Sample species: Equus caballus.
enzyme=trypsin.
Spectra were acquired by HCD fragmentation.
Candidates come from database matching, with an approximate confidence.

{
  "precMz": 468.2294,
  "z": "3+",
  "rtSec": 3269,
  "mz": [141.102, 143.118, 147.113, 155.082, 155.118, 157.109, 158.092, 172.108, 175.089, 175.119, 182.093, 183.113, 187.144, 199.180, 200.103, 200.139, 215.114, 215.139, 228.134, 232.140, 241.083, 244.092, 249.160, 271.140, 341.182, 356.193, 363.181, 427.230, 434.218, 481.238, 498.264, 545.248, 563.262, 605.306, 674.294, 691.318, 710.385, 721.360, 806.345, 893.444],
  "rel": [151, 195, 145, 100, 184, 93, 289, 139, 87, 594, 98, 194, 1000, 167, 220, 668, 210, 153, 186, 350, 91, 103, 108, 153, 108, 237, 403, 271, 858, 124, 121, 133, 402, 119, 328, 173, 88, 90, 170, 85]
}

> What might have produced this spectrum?
1) NIQAAVDQEAMGR (0.99)

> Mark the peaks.
157.11 (y1-H2O+) | 158.09 (y1-NH3+) | 172.11 (int. QA-CO) | 175.12 (y1+) | 182.09 (y3++) | 200.10 (int. QA) | 200.14 (a2+) | 215.11 (y2-NH3+) | 228.13 (b2+) | 232.14 (y2+) | 244.09 (int. DQ) | 271.14 (int. QAA) | 356.19 (b3+) | 363.18 (y3+) | 427.23 (b4+) | 434.22 (y4+) | 481.24 (b5-NH3+) | 498.26 (b5+) | 545.25 (y5-H2O+) | 563.26 (y5+) | 674.29 (y6-NH3+) | 691.32 (y6+) | 806.35 (y7+)

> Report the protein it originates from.
Amine oxidase (LOC100147151, F7CWC8), residues 507 to 519.

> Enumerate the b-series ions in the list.
b2, b3, b4 and b5.